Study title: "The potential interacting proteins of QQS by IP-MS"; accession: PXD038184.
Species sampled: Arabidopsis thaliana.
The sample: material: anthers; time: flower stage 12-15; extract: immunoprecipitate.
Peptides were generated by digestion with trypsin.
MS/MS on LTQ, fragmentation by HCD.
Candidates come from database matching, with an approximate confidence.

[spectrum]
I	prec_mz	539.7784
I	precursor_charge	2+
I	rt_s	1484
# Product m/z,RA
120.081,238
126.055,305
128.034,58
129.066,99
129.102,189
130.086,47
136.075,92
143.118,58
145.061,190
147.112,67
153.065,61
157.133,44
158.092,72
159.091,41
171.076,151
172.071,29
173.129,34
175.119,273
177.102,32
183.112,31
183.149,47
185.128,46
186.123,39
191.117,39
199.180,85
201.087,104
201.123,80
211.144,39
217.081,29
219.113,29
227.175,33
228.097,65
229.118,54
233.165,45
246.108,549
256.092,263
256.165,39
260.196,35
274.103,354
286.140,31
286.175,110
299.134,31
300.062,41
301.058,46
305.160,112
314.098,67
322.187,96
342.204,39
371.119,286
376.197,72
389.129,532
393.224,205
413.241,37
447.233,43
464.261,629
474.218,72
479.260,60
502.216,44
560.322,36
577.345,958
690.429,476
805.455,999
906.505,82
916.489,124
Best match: (cam)-DTDILAAFR
ID confidence: more likely than not, 70%
Also possible: D(cam)TDILAAFR (less likely, 20%)
Interpreted peaks for the first candidate:
| m/z | ion |
|---|---|
| 805.46 | y7 |
| 577.35 | y5 |
| 464.26 | y4 |
| 246.11 | a2 |
| 389.13 | b3 |
| 690.43 | y6 |
| 274.10 | b2 |
| 371.12 | b3-H2O |
| 175.12 | y1 |
| 256.09 | b2-H2O |
| 120.08 | imm(F) |
| 393.22 | y3 |
| 145.06 | a1 |
| 305.16 | y2-NH3 |
| 322.19 | y2 |
| 199.18 | int(IL-CO) |
| 906.51 | y8 |
| 201.12 | int(DI-CO) |
| 376.20 | y3-NH3 |
| 158.09 | y1-NH3 |
| 474.22 | a4 |
| 229.12 | int(DI) |
| 185.13 | int(LA) |
| 502.22 | b4 |
| 157.13 | int(LA-CO) |
| 447.23 | y4-NH3 |
| 191.12 | int(AF-CO) |
| 342.20 | int(DIL) |
| 256.17 | int(LAA) |
| 413.24 | int(DILA) |
| 560.32 | y5-NH3 |
| 227.18 | int(IL) |
| 219.11 | int(AF) |
| 217.08 | int(TD) |